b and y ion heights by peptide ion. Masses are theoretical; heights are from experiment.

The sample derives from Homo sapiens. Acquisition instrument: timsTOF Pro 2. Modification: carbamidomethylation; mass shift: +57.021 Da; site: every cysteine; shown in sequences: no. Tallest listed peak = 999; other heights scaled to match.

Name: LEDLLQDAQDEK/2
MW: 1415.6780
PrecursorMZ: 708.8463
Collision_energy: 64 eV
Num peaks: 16
243.134 428 b2
276.155 345 y2
358.161 995 b3
391.182 203 y3
471.245 272 b4
519.241 341 y4
584.329 138 b5
590.278 594 y5
705.305 479 y6
712.388 235 b6
827.415 106 b7
833.364 884 y7
946.448 999 y8
1059.532 424 y9
1174.559 493 y10
1303.601 331 y11

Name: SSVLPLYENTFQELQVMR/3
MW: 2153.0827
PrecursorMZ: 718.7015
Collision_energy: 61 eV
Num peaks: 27
175.071 302 b2
175.119 371 y1
203.118 335 y3++
274.140 513 b3
306.159 353 y2
387.224 188 b4
388.210 234 y6++
405.228 875 y3
484.277 257 b5
533.286 999 y4
597.361 257 b6
646.370 435 y5
760.424 174 b7
775.413 651 y6
884.440 247 y14++
889.467 238 b8
903.472 939 y7
1003.509 82 b9
1050.540 339 y8
1104.557 302 b10
1151.588 243 y9
1251.626 192 b11
1265.631 422 y10
1394.673 238 y11
1557.737 197 y12
1670.821 41 y13
1767.873 119 y14

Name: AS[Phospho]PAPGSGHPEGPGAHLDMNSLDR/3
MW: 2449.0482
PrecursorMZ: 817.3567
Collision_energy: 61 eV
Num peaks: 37
175.119 176 y1
239.043 249 b2
290.146 97 y2
336.096 152 b3
368.176 261 y6++
403.230 161 y3
407.133 220 b4
482.232 146 y8++
490.262 267 y4
550.761 387 y9++
604.305 519 y5
614.791 199 y11++
663.317 325 y12++
691.828 214 y13++
735.345 524 y6
756.349 152 y14++
800.849 158 b17++
804.875 624 y15++
842.319 100 b9
850.372 369 y7
873.405 155 y16++
901.916 152 y17++
945.432 120 y18++
963.456 217 y8
973.942 231 y19++
1022.469 999 y20++
1057.987 164 y21++
1100.515 108 y9
1106.514 152 y22++
1125.436 135 b12
1138.476 164 b23++
1171.552 70 y10
1228.574 152 y11
1325.627 59 y12
1382.648 144 y13
1511.691 103 y14
1608.744 182 y15

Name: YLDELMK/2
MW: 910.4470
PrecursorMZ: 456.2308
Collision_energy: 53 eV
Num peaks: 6
278.153 999 y2
391.237 370 y3
392.182 628 b3
520.280 604 y4
635.307 660 y5
748.391 395 y6

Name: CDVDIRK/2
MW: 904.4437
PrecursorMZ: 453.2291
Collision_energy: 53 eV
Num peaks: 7
276.065 220 b2
303.214 206 y2
375.133 110 b3
416.298 999 y3
531.325 452 y4
630.393 202 y5
745.420 287 y6

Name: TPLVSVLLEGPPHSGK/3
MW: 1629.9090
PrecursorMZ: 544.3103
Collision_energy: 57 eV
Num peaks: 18
199.108 694 b2
204.134 119 y2
291.166 274 y3
312.192 999 b3
411.260 331 b4
428.225 336 y4
498.292 238 b5
525.278 637 y5
597.361 569 b6
622.331 212 y6
679.352 595 y7
710.445 280 b7
808.395 259 y8
921.479 269 y9
1034.563 300 y10
1133.631 52 y11
1220.663 243 y12
1319.732 114 y13